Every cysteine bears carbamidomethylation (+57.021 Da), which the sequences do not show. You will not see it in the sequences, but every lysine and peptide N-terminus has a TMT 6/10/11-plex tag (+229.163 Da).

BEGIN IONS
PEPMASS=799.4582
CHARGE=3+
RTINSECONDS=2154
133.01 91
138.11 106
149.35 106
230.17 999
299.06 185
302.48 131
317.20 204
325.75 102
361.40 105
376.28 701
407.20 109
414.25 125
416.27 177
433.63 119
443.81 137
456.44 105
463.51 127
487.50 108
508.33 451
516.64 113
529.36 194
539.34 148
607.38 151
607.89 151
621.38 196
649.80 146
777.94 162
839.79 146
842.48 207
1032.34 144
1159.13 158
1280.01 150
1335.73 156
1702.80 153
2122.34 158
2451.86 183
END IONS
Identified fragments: y1 (376.28); y2 (539.34); y5 (842.48); b1 (317.20); b2 (416.27); b3 (529.36); b4++ (443.81); b5++ (508.33); b7++ (621.38); b10++ (777.94); cleaved tag (230.17)
Proposed peptides:
1. SVLKEPEPTDTTTYK, 0.99
Formula: C99[13C]12H181N20[15N]3O34
Error: +3.0 ppm
Explained intensity: 52%
Bonds covered: 9 of 14
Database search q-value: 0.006
Protein: NADH dehydrogenase [ubiquinone] flavoprotein 3, mitochondrial (Ndufv3, Q8BK30)
Peptide ends: one end was not made by the enzyme
Order not shown by the fragments: P6-E7, P8-D10

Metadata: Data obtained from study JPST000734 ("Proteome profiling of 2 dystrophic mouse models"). The sample was prepared from Mus musculus. The sample: strain: C57BL/6 background; material: tibialis anterior muscle; health: mixed: healthy and Duchenne muscular dystrophy models; time: 80 weeks of age; multiplexed genotypes: wild type, mdx, mdx52 (3 mice each); fraction: IEF fraction 65. The digesting enzyme was trypsin. Acquired on Q Exactive with HCD.